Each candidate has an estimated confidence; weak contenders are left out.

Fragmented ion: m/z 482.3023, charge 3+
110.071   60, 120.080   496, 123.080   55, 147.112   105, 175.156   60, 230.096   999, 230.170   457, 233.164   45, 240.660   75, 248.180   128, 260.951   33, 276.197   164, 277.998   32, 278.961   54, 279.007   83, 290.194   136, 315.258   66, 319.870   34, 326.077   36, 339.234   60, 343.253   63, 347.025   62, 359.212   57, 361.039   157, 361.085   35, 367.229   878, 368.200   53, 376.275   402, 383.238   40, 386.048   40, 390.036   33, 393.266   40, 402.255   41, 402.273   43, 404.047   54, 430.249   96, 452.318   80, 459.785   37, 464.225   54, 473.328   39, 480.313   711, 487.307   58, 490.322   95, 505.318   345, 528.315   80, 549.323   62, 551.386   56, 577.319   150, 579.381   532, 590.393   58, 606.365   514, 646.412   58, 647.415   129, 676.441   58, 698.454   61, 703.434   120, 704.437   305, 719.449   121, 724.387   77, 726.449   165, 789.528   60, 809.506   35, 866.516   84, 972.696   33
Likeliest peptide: (tmt)-HIVFLTEK(tmt) [99%]
Elemental formula: C63[13C]8H115N13[15N]2O16 | Monoisotopic mass: 1443.8855 Da | Precursor error: -0.3 ppm | Backbone bonds with an ion: 7 of 7 | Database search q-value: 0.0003 | Organism: Mus musculus | Residues whose order the peaks leave open: none
Assignments: 110.071 (imm. H) | 120.080 (imm. F) | 230.170 (cleaved tag) | 240.660 (b(2)++) | 290.194 (b(3)++) | 339.234 (a(1)) | 367.229 (b(1)) | 376.275 (y(1)) | 452.318 (a(2)) | 480.313 (b(2)) | 487.307 (y(2)-H2O) | 505.318 (y(2)) | 551.386 (a(3)) | 579.381 (b(3)) | 606.365 (y(3)) | 698.454 (a(4)) | 719.449 (y(4)) | 726.449 (b(4)) | 866.516 (y(5))

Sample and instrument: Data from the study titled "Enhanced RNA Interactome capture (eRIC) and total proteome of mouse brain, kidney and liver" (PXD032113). Origin (species): Mus musculus. Sample conditions: strain: C57BL/6J; genotype: wild type. The proteins had been digested by trypsin. MS instrument: Orbitrap Fusion Lumos.